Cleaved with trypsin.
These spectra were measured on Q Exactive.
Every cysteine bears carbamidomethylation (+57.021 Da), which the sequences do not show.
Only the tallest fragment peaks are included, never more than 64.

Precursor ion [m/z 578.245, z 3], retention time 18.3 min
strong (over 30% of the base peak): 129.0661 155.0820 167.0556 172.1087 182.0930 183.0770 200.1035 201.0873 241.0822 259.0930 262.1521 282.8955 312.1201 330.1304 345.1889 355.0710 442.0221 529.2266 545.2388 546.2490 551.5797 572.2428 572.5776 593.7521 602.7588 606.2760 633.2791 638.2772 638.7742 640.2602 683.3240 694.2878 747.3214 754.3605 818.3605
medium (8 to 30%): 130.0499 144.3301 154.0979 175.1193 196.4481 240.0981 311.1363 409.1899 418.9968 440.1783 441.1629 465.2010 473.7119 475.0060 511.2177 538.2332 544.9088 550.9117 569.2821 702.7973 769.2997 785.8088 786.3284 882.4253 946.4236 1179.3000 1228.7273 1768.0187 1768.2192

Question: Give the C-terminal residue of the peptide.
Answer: R (arginine).

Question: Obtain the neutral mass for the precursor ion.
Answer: By the relation M = (m/z − 1.00728) × 3, M is 1731.713 Da.

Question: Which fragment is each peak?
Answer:
mz,ion
172.1087,a2
175.1193,y1
182.0930,b2-H2O
183.0770,b2-NH3
200.1035,b2
201.0873,internal AE
241.0822,internal EE-H2O
259.0930,internal EE
262.1521,y2
311.1363,b3-H2O
312.1201,b3-NH3
330.1304,internal AEE
345.1889,y3-CH4SO
409.1899,y3
440.1783,b4-H2O
441.1629,b4-NH3
465.2010,y8-NH3(2+)
473.7119,y8(2+)
511.2177,b5-H2O
529.2266,b5
538.2332,y9(2+)
546.2490,y4
569.2821,y5-CH4SO
572.2428,prec-H2O(3+)
572.5776,prec-NH3(3+)
593.7521,y10-H2O(2+)
602.7588,y10(2+)
606.2760,y11-CH4SO(2+)
633.2791,y5
638.2772,y11(2+)
638.7742,y11(2+)+i
640.2602,b6-H2O
683.3240,y6-CH4SO
694.2878,y12-NH3(2+)
702.7973,y12(2+)
747.3214,y6
754.3605,y7-CH4SO
769.2997,b7-H2O
818.3605,y7
882.4253,y8-CH4SO
946.4236,y8

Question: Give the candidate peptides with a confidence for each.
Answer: QAEEAEEQANSHM[+15.9949]SR - 0.99